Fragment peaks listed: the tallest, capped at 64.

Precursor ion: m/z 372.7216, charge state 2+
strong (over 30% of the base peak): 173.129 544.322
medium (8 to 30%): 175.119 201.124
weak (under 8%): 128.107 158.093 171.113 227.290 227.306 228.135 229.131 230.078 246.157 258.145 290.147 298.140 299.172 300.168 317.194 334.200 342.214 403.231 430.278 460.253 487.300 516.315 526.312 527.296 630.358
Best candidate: SLGGLAAR
Probability: 99%
Next best: none
Theoretical neutral mass: 743.4290 Da
Bonds covered: 6 of 7
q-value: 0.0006
Measured neutral mass: 743.429 Da
Interpreted peaks:
544.32: y6
173.13: a2
201.12: b2
175.12: y1
487.30: y5
317.19: y3
228.14: internal LGG
299.17: internal GGLA
527.30: y6-NH3
430.28: y4
300.17: y3-NH3
229.13: y2-NH3
246.16: y2
171.11: internal LG
158.09: y1-NH3
258.15: b3

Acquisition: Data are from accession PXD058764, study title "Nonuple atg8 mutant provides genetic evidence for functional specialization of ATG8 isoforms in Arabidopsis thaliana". Organism of origin: Arabidopsis thaliana. enzyme=trypsin. MS2 spectra: HCD, acquired on Orbitrap Exploris 480.